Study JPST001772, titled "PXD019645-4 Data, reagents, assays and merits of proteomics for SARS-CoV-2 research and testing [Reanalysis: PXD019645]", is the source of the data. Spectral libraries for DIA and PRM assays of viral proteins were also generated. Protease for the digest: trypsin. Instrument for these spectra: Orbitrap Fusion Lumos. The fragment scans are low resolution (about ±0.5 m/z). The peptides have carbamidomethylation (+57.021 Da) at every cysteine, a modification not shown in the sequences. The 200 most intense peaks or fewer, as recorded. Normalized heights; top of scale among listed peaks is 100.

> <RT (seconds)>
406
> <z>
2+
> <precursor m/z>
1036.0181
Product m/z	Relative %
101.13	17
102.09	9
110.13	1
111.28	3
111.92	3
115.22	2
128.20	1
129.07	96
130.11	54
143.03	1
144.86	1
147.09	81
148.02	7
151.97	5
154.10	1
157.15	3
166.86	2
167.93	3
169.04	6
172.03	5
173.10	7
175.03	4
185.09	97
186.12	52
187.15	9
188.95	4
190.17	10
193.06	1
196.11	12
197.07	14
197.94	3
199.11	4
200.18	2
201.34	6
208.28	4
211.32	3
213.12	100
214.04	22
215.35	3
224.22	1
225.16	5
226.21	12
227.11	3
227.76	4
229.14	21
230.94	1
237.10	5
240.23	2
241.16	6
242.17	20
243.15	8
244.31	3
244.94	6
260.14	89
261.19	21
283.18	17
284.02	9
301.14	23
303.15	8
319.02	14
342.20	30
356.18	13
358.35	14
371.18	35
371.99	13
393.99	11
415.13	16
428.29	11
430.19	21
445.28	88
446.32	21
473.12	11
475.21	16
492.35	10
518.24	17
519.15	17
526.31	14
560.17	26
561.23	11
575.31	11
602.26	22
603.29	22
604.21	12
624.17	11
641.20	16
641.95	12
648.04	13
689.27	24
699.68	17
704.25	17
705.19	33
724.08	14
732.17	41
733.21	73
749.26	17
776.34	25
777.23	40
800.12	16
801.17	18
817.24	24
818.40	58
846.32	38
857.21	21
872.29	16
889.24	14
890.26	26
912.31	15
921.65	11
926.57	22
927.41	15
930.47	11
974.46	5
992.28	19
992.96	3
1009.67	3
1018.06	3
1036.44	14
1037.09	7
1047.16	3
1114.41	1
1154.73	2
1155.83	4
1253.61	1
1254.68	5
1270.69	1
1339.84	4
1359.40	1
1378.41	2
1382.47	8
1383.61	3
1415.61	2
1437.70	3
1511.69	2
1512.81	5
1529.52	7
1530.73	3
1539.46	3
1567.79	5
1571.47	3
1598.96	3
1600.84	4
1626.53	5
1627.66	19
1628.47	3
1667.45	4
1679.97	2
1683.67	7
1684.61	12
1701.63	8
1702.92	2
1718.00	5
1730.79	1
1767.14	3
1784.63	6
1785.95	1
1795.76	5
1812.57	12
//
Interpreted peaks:
y(1) +K 147.09
y(2) +L 260.14
y(4) +GQ 445.28
y(5) +D 560.17
y(6) +E 689.27
y(7) +E 818.40
b(2) +IV 213.12
b(3) +E 342.20
b(6) +NGQ 641.20
b(8) +ER 926.57
b(11) +VEV 1253.61
b(13) +EE 1511.69
b(15) +DG 1683.67
y(1)-H2O 129.07
y(2)-H2O 242.17
y(3)-NH3 371.18
b(2)-NH3 196.11
a(2) 185.09
a(4) or y(4)-NH3 428.29
y(4) iso1 446.32
y(5) iso1 561.23
b(8) iso1 927.41
Top candidate: IVENGQERVEVEEDGQLK (0.99)
Modified residues: none; Elemental formula: C86H143N25O34; Calculated mass: 2070.0229 Da; Precursor mass error: -0.6 ppm; Cleavages seen: 11 of 17; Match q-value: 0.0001; Measured neutral mass: 2070.022 Da; Residues whose order the peaks leave open: I1-V2, N4-Q6, E7-R8, V9-V11